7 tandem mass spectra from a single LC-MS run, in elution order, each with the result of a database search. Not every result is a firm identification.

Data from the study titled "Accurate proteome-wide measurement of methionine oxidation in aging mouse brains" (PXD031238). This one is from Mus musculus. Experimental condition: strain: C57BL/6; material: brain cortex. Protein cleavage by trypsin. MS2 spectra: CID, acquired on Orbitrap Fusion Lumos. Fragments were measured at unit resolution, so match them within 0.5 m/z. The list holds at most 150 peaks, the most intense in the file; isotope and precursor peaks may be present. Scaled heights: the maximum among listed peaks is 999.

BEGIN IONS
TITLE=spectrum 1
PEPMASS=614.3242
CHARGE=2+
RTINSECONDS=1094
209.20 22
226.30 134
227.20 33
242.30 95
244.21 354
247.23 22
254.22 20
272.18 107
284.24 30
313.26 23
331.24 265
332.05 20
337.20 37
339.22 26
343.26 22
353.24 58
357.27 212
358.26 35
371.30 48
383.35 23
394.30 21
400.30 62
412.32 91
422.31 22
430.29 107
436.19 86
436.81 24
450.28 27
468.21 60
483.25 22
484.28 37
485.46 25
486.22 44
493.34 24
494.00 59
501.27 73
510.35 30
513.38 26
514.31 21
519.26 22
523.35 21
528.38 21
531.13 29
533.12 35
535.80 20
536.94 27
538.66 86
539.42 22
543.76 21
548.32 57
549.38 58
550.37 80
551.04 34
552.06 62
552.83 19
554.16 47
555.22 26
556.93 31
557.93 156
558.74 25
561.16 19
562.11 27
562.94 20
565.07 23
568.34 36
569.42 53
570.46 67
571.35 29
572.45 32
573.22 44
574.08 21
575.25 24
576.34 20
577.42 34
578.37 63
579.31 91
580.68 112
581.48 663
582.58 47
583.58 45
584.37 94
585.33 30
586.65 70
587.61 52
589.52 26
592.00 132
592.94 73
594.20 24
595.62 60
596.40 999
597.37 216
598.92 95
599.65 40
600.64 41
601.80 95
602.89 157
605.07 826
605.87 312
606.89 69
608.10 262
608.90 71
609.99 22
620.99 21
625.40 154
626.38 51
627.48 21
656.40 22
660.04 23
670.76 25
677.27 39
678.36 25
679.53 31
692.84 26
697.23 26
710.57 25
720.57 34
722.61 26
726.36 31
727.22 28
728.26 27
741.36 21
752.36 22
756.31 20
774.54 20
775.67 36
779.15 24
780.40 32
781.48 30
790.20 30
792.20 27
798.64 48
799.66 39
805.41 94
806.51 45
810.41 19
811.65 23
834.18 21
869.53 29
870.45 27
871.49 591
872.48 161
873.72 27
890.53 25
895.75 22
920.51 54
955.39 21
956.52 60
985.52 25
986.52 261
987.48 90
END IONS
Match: IKDPM(ox)PQGAPR selected as M+2
Conf.: strong, 95%
Share of listed intensity explained: 8%; Backbone bonds with an ion: 7 of 10
Fragment ions: [(242.30, "b2"), (254.22, "y2-H2O"), (272.18, "y2"), (339.22, "b3-H2O"), (343.26, "y3"), (357.27, "b3"), (358.26, "b3 M+1"), (400.30, "y4"), (528.38, "y5"), (584.37, "b5-NH3"), (585.33, "b5-NH3 M+1"), (625.40, "y6"), (626.38, "y6 M+1")]

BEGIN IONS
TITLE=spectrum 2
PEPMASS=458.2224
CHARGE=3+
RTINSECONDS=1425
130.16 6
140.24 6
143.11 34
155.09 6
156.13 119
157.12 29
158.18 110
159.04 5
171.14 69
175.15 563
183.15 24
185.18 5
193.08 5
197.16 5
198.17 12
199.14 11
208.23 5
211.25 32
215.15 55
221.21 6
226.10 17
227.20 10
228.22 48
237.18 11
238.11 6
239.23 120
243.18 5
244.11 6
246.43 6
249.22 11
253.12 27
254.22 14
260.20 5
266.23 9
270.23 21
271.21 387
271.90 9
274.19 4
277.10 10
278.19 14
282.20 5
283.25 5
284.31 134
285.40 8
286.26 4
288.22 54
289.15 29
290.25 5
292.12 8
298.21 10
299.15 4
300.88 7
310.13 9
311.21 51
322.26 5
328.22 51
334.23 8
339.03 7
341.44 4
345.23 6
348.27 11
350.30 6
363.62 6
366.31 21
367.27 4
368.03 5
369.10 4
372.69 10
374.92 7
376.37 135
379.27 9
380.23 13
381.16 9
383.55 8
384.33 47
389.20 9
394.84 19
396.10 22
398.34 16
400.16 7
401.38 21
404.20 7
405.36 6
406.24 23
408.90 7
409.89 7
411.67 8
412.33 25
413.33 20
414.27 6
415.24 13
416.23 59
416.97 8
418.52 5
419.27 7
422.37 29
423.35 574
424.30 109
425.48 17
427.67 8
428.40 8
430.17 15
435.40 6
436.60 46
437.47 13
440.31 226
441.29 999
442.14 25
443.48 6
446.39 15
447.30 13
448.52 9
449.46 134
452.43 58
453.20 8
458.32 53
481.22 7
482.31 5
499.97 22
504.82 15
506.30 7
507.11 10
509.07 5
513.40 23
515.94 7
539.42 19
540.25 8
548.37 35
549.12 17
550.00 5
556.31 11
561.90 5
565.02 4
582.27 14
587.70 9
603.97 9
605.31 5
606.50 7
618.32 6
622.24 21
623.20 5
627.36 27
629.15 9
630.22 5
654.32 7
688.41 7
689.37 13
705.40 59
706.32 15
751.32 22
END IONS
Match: M(ox)QSSGIPDGGHIR selected as M+2
Conf.: very strong, 98%
Share of listed intensity explained: 23%; Backbone bonds with an ion: 4 of 12
Fragment ions: [(158.18, "y1-NH3"), (175.15, "y1"), (271.21, "y2-NH3"), (288.22, "y2"), (376.37, "y7^2"), (548.37, "y11^2"), (751.32, "y7")]

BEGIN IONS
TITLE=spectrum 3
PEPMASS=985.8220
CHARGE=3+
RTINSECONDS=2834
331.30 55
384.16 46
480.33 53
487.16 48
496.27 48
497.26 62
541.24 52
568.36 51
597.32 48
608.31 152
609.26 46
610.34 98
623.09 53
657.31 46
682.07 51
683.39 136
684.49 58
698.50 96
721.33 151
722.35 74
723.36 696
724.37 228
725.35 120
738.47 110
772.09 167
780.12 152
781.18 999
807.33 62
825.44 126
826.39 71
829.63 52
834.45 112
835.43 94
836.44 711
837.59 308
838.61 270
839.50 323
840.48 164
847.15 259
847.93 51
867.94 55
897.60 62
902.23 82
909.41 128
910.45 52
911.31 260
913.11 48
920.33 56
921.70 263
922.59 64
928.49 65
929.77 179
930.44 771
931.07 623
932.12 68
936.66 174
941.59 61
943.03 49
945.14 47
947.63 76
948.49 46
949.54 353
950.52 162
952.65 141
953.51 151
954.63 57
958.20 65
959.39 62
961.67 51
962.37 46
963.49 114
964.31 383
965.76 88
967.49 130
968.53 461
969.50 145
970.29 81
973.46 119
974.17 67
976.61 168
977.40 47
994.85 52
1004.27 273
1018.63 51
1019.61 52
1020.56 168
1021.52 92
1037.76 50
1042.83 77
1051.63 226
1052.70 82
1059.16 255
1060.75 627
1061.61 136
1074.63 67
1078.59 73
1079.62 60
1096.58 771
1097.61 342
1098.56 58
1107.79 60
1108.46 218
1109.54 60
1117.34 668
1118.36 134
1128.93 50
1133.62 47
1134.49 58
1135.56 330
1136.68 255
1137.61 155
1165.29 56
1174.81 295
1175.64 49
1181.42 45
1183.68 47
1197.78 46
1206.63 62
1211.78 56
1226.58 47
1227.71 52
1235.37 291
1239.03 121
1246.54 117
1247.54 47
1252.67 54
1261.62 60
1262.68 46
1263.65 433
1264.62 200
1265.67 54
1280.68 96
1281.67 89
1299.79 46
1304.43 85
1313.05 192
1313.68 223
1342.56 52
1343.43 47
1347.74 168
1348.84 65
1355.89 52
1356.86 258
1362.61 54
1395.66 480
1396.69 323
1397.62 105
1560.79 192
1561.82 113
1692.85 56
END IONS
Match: DGVSKPVGVEQPSDPTVQDALLDQM(ox)SPK selected as M+2
Conf.: strong, 90%
Other candidates: DGVSKPVGVEQPSDPTVQDALLDQMSP(ox)K selected as M+2 - very weak, 5%
Share of listed intensity explained: 38%; Backbone bonds with an ion: 16 of 27
Fragment ions (top candidate): [(331.30, "y3"), (487.16, "b5"), (683.39, "b7"), (684.49, "b7 M+1"), (698.50, "b14^2"), (721.33, "y6"), (723.36, "b8-NH3"), (724.37, "b8-NH3 M+1"), (780.12, "y14^2"), (834.45, "y7"), (839.50, "b9"), (840.48, "b9 M+1"), (847.15, "b17^2"), (911.31, "b18^2"), (929.77, "y17^2"), (947.63, "y8"), (948.49, "y8 M+1"), (968.53, "b10 or b19^2"), (1004.27, "b20^2"), (1018.63, "y9"), (1051.63, "b21-H2O^2"), (1060.75, "b21^2"), (1078.59, "b11-H2O"), (1096.58, "b11"), (1097.61, "b11 M+1"), (1117.34, "b22^2"), (1133.62, "y10"), (1174.81, "b23^2"), (1239.03, "b24^2"), (1261.62, "y11"), (1263.65, "b13-NH3"), (1264.62, "b13-NH3 M+1"), (1280.68, "b13"), (1281.67, "b13 M+1"), (1355.89, "b26^2"), (1395.66, "b14"), (1396.69, "b14 M+1"), (1692.85, "b17")]

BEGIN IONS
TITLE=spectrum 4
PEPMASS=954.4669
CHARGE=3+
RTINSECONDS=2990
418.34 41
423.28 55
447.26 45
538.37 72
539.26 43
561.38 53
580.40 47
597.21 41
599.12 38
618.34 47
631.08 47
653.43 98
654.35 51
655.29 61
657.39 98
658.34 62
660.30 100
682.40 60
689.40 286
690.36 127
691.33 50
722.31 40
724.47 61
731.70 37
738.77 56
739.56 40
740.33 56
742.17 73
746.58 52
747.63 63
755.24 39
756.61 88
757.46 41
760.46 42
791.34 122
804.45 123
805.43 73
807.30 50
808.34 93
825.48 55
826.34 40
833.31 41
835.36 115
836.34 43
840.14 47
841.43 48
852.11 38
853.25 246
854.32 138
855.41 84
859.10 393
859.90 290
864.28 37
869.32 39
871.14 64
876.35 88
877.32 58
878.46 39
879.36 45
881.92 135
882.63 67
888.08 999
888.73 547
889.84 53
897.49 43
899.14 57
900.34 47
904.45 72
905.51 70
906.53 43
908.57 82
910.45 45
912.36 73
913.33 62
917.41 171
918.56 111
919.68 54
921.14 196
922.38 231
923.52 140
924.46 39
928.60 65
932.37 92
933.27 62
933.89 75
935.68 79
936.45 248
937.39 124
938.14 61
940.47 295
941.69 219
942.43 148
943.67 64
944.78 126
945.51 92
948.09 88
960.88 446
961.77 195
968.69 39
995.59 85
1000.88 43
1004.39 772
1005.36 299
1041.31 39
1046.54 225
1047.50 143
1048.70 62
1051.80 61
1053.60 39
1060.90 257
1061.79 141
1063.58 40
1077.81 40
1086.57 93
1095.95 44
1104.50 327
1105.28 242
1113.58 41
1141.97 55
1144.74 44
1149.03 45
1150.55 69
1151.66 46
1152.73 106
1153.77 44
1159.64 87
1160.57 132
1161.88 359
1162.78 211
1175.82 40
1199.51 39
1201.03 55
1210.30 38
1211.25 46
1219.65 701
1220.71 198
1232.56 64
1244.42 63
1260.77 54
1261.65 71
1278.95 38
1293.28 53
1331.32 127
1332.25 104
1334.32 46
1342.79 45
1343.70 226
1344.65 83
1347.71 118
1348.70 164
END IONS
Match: VVSHDDSLSPSSSTLSTLELDAAEKDR selected as M+2
Conf.: very strong, 99%
Share of listed intensity explained: 36%; Backbone bonds with an ion: 17 of 26
Fragment ions: [(418.34, "y3"), (423.28, "b4"), (538.37, "b5"), (618.34, "y5"), (653.43, "b6"), (654.35, "b6 M+1"), (689.40, "y6"), (690.36, "y6 M+1"), (740.33, "b7"), (804.45, "y7"), (805.43, "y7 M+1"), (859.10, "y24^3"), (888.08, "y25^3"), (917.41, "y8"), (918.56, "y8 M+1"), (921.14, "y26^3"), (940.47, "b9"), (948.09, "precursor-H2O^3"), (960.88, "y18^2"), (1004.39, "y19^2"), (1046.54, "y9"), (1047.50, "y9 M+1"), (1060.90, "y20^2"), (1104.50, "y21^2"), (1159.64, "y10"), (1161.88, "y22^2"), (1331.32, "y25^2"), (1347.71, "y12")]

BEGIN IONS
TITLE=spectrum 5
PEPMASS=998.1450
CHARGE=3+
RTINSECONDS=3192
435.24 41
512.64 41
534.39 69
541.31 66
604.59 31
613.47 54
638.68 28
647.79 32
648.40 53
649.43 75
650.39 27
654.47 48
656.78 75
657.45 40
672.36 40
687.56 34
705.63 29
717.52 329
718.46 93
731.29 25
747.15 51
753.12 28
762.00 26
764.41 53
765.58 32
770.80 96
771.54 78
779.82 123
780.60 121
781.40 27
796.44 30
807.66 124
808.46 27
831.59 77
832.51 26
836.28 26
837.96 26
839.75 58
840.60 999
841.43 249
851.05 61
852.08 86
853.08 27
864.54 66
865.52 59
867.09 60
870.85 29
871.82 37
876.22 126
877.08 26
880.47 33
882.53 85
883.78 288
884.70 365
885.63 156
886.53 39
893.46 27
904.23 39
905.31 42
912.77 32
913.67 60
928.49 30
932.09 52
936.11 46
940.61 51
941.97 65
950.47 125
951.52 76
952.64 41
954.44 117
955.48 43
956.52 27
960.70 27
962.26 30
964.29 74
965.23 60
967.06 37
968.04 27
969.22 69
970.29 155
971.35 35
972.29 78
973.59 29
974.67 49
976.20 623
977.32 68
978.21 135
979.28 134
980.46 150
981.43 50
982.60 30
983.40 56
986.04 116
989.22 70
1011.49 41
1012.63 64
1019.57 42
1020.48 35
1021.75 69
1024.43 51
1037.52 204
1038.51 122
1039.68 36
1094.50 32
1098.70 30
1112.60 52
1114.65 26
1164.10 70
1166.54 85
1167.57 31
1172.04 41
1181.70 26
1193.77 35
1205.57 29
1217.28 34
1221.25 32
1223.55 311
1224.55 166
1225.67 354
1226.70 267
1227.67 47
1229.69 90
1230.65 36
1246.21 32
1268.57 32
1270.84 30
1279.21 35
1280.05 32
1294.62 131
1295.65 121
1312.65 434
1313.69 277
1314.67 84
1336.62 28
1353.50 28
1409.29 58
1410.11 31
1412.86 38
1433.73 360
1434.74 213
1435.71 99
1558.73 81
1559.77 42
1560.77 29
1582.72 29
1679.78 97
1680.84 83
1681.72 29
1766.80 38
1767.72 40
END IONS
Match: APSERPGTSAGTLSPM(ox)PLGESGEDDVFLR selected as M+3
Conf.: very strong, 98%
Share of listed intensity explained: 33%; Backbone bonds with an ion: 18 of 28
Fragment ions: [(435.24, "y3"), (534.39, "y4"), (541.31, "b5"), (649.43, "y5"), (650.39, "y5 M+1"), (717.52, "y13^2"), (764.41, "y6"), (765.58, "y6 M+1"), (796.44, "b8"), (883.78, "b18^2"), (893.46, "y7"), (950.47, "y8"), (951.52, "y8 M+1"), (954.44, "b10"), (955.48, "b10 M+1"), (1011.49, "b11"), (1037.52, "y9"), (1038.51, "y9 M+1"), (1112.60, "b12"), (1166.54, "y10"), (1205.57, "y11-H2O"), (1223.55, "y11"), (1224.55, "y11 M+1"), (1225.67, "b13"), (1226.70, "b13 M+1"), (1312.65, "b14"), (1313.69, "b14 M+1"), (1336.62, "y12"), (1433.73, "y13"), (1434.74, "y13 M+1")]

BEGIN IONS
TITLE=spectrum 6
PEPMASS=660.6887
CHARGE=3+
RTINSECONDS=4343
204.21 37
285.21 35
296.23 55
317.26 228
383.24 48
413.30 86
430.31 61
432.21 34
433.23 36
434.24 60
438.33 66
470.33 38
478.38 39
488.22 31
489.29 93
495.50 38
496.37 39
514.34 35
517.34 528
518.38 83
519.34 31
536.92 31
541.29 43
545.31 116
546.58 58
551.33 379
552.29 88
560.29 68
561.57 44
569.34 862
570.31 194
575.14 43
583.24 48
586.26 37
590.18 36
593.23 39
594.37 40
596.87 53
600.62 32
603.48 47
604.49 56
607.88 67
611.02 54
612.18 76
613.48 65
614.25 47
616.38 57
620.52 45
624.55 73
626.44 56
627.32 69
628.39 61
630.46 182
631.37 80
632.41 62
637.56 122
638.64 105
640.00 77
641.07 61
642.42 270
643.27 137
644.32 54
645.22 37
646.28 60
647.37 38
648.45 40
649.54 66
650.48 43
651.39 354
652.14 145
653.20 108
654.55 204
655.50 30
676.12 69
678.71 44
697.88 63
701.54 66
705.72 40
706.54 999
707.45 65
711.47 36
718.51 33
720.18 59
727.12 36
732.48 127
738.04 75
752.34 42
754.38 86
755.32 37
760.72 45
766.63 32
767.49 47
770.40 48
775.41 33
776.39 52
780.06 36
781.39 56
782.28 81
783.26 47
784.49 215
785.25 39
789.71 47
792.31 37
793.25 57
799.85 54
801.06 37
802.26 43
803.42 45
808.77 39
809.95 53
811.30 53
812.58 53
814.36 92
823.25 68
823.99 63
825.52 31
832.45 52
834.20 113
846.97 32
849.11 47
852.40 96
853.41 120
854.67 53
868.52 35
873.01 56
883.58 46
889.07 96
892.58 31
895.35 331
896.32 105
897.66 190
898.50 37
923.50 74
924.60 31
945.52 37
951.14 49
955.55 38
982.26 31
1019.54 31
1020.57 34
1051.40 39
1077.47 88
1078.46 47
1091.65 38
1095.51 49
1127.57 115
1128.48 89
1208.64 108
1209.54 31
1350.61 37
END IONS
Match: ITVVGVGQVGM(ox)AC(triox)AISILGK
Conf.: strong, 90%
Share of listed intensity explained: 42%; Backbone bonds with an ion: 15 of 19
Fragment ions: [(204.21, "y2"), (296.23, "b3-H2O"), (317.26, "y3"), (413.30, "b4"), (430.31, "y4"), (470.33, "b5"), (517.34, "y5"), (518.38, "y5 M+1"), (551.33, "b6-H2O"), (552.29, "b6-H2O M+1"), (569.34, "b6"), (570.31, "b6 M+1"), (626.44, "b7"), (630.46, "y6"), (701.54, "y7"), (706.54, "y14^2"), (732.48, "b15^2"), (754.38, "b8"), (755.32, "b8 M+1"), (784.49, "y16^2"), (834.20, "y17^2"), (852.40, "y8"), (853.41, "b9"), (889.07, "b18^2"), (923.50, "y9"), (924.60, "y9 M+1"), (1127.57, "y11"), (1128.48, "y11 M+1"), (1208.64, "y12-H2O"), (1209.54, "y12-H2O M+1"), (1350.61, "b14")]

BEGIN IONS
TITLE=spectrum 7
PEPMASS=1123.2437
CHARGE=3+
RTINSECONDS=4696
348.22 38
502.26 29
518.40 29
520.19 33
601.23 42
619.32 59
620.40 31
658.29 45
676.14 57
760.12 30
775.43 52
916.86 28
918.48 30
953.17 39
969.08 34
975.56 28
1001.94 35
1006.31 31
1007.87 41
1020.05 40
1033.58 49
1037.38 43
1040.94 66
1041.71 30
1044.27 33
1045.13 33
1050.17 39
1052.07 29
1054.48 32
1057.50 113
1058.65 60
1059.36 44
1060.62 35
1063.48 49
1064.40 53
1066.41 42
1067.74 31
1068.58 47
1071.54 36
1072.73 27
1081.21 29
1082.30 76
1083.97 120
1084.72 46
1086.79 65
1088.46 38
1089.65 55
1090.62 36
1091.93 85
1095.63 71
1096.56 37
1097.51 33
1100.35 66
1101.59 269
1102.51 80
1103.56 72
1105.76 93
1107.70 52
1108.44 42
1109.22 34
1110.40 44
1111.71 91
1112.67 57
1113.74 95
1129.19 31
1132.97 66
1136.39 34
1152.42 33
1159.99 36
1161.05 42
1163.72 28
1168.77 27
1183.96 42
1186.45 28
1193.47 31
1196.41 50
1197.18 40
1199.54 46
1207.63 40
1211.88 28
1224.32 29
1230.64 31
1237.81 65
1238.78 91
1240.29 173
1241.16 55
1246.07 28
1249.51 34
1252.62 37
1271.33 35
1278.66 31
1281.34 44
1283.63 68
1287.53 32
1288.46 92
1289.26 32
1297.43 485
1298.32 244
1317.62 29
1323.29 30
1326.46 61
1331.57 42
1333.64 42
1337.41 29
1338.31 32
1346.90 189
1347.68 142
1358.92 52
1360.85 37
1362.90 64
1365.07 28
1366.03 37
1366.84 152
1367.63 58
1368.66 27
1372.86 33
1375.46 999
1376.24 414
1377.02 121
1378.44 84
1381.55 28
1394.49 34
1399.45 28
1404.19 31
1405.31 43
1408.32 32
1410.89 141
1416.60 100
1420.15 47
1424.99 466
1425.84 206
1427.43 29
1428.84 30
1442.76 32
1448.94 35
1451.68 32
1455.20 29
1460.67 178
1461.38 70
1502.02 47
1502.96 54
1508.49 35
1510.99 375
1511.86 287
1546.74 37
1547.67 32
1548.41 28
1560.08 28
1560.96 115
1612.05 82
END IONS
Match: M(ox)VVTAVGVNSQTGIIFTLLGAGGEEEEKKDEK selected as M+2
Conf.: moderate, 75%
Other candidates: M(ox)VVTAVGVN(deam)SQTGIIFTLLGAGGEEEEKKDEK selected as M+1 - very weak, 10%; other - very weak, 15%
Fragment ions (top candidate): [(1240.29, "y23^2"), (1288.46, "y24-H2O^2 or y24-NH3^2"), (1297.43, "y24^2"), (1346.90, "y25^2"), (1375.46, "y26^2"), (1424.99, "y27^2"), (1460.67, "y28^2"), (1510.99, "y29^2")]